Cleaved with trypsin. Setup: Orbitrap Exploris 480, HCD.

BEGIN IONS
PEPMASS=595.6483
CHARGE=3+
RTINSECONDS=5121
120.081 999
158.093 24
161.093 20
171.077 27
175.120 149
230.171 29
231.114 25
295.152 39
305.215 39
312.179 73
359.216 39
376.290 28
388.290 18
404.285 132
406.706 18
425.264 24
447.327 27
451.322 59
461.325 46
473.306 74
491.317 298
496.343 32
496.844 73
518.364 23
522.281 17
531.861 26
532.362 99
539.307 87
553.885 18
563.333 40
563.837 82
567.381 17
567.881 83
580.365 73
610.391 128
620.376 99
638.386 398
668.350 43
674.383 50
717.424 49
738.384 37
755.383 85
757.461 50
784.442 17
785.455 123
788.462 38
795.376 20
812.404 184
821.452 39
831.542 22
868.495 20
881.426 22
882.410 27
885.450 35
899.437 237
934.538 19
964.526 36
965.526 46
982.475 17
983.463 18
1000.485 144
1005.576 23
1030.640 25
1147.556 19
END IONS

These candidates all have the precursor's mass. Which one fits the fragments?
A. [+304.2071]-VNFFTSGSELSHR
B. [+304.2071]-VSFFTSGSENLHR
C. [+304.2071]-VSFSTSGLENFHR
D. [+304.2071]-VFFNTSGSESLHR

(B)
Ion types: b and y; matched: 3 for A, 15 for B, 6 for C and 4 for D.

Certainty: almost certain
Labelled peaks:
- 120.081: immonium F
- 638.386: b3
- 491.317: b2
- 899.437: y8
- 812.404: y7
- 175.120: y1
- 1000.485: y9
- 404.285: b1
- 610.391: a3
- 785.455: b4
- 620.376: b3-H2O
- 539.307: y4
- 755.383: y6
- 473.306: b2-H2O
- 312.179: y2
- 757.461: a4
- 668.350: y5
- 305.215: intact tag
- 295.152: y2-NH3
- 376.290: a1
- 882.410: y8-NH3
- 158.093: y1-NH3
- 425.264: y3
- 881.426: y8-H2O
- 795.376: y7-NH3
- 868.495: b5-H2O
- 1147.556: y10
- 983.463: y9-NH3
- 406.706: y7^2
- 522.281: y4-NH3
- 982.475: y9-H2O